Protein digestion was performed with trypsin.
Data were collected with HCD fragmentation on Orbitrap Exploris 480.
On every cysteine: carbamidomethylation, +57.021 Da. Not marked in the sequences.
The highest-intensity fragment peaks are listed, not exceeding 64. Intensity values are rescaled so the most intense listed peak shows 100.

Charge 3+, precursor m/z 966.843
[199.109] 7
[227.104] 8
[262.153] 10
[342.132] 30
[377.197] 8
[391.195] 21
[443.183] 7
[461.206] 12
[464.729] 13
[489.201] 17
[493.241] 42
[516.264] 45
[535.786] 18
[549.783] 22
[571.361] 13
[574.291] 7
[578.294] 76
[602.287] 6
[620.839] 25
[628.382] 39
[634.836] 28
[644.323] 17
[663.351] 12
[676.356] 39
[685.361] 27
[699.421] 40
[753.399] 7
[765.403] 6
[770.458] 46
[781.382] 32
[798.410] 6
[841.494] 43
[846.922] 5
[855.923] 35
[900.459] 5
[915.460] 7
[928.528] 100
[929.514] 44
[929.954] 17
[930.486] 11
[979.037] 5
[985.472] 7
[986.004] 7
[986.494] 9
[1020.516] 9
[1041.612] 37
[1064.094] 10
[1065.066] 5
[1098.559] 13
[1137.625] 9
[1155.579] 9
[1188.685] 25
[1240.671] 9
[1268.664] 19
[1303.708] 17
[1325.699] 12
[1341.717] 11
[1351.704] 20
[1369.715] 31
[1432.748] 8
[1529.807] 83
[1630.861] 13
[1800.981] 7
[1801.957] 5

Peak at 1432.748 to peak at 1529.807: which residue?
Measured gap 97.059 versus residue mass 97.053: a match to proline (P).

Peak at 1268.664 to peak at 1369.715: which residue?
The distance between the peaks is 101.051, which fits the residue mass of threonine (T), 101.048.

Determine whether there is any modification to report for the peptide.
No reportable modification.

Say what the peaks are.
262.153 y(2)
571.361 y(5)
628.382 y(6)
699.421 y(7)
770.458 y(8)
841.494 y(9)
928.528 y(10)
1041.612 y(11)
1188.685 y(12)
1303.708 y(13)
1432.748 y(14)
1529.807 y(15)
765.403 y(15) 2+
1630.861 y(16)
516.264 b(4)
644.323 b(5)
781.382 b(6)
391.195 b(6) 2+
464.729 b(7) 2+
985.472 b(8)
493.241 b(8) 2+
1098.559 b(9)
549.783 b(9) 2+
1155.579 b(10)
578.294 b(10) 2+
1268.664 b(11)
634.836 b(11) 2+
1369.715 b(12)
685.361 b(12) 2+
798.410 b(14) 2+
855.923 b(15) 2+
986.004 b(17) 2+
1351.704 b(12)-H2O
676.356 b(12)-H2O 2+
846.922 b(15)-H2O 2+
1020.516 b(18)-H2O 2+
1240.671 a(11)
1341.717 a(12)
199.109 int TP
227.104 int PE
342.132 int PED
443.183 int TPED
489.201 int PEDF
602.287 int PEDFL

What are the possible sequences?
#1 RLMDQHFGLGLTPEDFLSAAAGPLVSR, very high

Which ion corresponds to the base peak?
m/z 928.528 is assigned as y(10), that is, the last 10 residues (SAAAGPLVSR), charge 1+.

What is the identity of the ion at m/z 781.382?
m/z 781.382, ion b(6), the first 6 residues (RLMDQH), charge 1+.

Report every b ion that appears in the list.
b4, b5, b6, b7, b8, b9, b10, b11, b12, b14, b15 and b17.